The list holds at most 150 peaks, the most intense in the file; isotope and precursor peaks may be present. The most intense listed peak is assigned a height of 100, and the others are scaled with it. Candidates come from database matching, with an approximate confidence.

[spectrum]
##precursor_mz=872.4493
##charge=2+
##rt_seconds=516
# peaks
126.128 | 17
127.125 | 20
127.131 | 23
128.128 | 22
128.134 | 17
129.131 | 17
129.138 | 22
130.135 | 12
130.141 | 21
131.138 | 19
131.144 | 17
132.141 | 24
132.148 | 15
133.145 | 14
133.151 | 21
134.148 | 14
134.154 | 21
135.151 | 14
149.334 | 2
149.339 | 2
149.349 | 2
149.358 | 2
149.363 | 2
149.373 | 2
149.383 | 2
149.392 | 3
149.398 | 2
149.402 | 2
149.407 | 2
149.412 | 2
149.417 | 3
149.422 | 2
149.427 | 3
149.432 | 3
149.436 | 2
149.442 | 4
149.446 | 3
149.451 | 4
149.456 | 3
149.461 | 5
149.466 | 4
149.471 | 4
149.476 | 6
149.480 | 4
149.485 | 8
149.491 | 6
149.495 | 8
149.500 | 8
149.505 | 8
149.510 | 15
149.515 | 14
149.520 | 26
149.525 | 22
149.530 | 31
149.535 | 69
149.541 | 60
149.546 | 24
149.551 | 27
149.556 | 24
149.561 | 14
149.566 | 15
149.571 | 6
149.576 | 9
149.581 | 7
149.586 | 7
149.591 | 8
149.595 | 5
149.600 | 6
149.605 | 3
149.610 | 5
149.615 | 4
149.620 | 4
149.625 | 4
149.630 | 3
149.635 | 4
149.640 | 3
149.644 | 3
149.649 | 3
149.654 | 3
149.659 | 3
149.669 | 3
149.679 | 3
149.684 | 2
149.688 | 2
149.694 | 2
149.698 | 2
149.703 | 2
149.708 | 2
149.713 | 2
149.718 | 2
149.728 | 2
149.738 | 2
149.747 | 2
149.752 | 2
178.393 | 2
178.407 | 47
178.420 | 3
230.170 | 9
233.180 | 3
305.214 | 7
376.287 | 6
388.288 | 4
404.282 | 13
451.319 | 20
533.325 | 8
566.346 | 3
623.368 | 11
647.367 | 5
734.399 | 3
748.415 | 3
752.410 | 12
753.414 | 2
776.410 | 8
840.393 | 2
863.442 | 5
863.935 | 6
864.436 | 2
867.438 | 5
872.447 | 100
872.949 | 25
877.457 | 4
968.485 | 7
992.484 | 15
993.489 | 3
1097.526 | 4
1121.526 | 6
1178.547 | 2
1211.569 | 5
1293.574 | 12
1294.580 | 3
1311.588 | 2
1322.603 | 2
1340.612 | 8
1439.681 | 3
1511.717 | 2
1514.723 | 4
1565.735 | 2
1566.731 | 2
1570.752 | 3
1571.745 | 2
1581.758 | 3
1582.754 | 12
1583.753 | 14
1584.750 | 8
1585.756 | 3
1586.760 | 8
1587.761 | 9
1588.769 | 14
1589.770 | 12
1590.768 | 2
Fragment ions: 451.32 y1 +K[TMTpro], 566.35 y2 +D, 623.37 y3 +G, 752.41 y4 +E, 867.44 y5 +D, 968.49 y6 +T, 1097.53 y7 +E, 1211.57 y8 +N, 1340.61 y9 +E, 404.28 b1 +[TMTpro]-V, 533.33 b2 +E, 647.37 b3 +N, 776.41 b4 +E, 877.46 b5 +T, 992.48 b6 +D, 1121.53 b7 +E, 1178.55 b8 +G, 1293.57 b9 +D, 734.40 y4-H2O, 1322.60 y9-H2O, 376.29 a1, 748.42 a4, 863.44 parent-H2O(2+), 872.45 parent(2+), 305.21 tag ion, 126.13 reporter, 127.13 reporter, 127.13 reporter, 128.13 reporter, 128.13 reporter, 129.13 reporter, 129.14 reporter, 130.14 reporter, 130.14 reporter, 131.14 reporter, 131.14 reporter, 132.14 reporter, 132.15 reporter, 133.15 reporter, 133.15 reporter, 134.15 reporter, 134.15 reporter, 135.15 reporter, 753.41 y4 13C, 872.95 parent(2+) 13C, 993.49 b6 13C, 1294.58 b9 13C
Possible peptides:
1. [TMTpro]-VENETDEGDK[TMTpro] | 0.99
PTMs: a TMTpro tag on the N-terminus and a TMTpro tag on K10 | Formula: C60[13C]14H120N14[15N]4O29 | Calculated mass: 1742.8820 Da | Bond coverage: 9 of 9 | Source protein: SWI/SNF complex subunit SMARCC1 (SMARCC1, Q92922) | Taxon: Homo sapiens | Observed mass: 1742.884 Da | Order not fixed by the main ion series: none

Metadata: The origin of the sample is Homo sapiens. enzyme=trypsin. The instrument in this experiment was Orbitrap Fusion Lumos; ions were fragmented by HCD.